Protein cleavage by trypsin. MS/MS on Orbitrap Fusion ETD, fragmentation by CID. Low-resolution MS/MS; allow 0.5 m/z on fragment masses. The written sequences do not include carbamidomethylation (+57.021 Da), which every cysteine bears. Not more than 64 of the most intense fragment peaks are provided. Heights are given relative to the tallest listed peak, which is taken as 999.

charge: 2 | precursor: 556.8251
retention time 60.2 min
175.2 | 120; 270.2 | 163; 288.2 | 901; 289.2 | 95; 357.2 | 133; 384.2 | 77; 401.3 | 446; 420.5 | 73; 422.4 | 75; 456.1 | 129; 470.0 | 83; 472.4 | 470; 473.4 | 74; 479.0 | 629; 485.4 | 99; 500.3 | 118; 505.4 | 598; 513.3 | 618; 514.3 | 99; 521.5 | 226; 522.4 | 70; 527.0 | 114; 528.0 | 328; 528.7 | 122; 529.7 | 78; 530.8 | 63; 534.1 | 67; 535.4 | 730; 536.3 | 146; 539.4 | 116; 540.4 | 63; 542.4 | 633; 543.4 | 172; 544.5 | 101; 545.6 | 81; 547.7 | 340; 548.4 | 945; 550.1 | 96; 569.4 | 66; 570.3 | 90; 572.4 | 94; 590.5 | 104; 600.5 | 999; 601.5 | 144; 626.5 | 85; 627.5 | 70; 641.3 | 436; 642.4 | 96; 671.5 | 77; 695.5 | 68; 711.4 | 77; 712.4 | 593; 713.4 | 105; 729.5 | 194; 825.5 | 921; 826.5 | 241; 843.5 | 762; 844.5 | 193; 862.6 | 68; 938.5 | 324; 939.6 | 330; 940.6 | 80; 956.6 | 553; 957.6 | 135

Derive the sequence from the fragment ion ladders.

The 2+ precursor at m/z 556.8251 corresponds to a neutral mass of 1111.636 Da.

y ladder (C-terminus first), start = water + proton (19.018):
y1 175.2: +156.2 = R
y2 288.2: +113.0 = L/I
y3 401.3: +113.1 = L/I
y4 472.4: +71.1 = A
y5 543.4: +71.0 = A
y6 600.5: +57.1 = G
y7 729.5: +129.0 = E
y8 843.5: +114.0 = N
y9 956.6: +113.1 = L/I
MH+ exceeds the last y ion by 156.0, corresponding to a mass that would fit R, or G + V

b ions read from the N-terminal end; the starting point is a proton (1.007):
b2 270.2: +269.2 = a mass that would fit L/I + R
b4 513.3: +243.1 = a mass that would fit D + K/Q, or E + N, or G + W, or R + S
b5 570.3: +57.0 = G
b6 641.3: +71.0 = A
b7 712.4: +71.1 = A
b8 825.5: +113.1 = L/I
b9 938.5: +113.0 = L/I
What is left from the last b ion to MH+ less water: 156.1 = R

What the steps support is (156.0 Da)LNEGAALLR; they leave the rest open. I and L are not distinguished.

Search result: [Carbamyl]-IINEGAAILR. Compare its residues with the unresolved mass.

The gap of 156.0 is [Carbamyl]-I, calculated 156.090.
The peptide's calculated mass is 1111.635 Da.

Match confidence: 0.90
Marked peaks: 175.2 (y1), 270.2 (b2), 288.2 (y2), 401.3 (y3), 422.4 (y8^2+), 472.4 (y4), 473.4 (y4 M+1), 479.0 (y9^2+), 485.4 (a4), 513.3 (b4), 514.3 (b4 M+1), 543.4 (y5), 547.7 (parent-18^2+), 570.3 (b5), 600.5 (y6), 601.5 (y6 M+1), 641.3 (b6), 642.4 (b6 M+1), 695.5 (b7-17), 711.4 (y7-18), 712.4 (b7), 713.4 (b7 M+1), 729.5 (y7), 825.5 (b8), 843.5 (y8), 844.5 (y8 M+1), 938.5 (b9), 956.6 (y9), 957.6 (y9 M+1)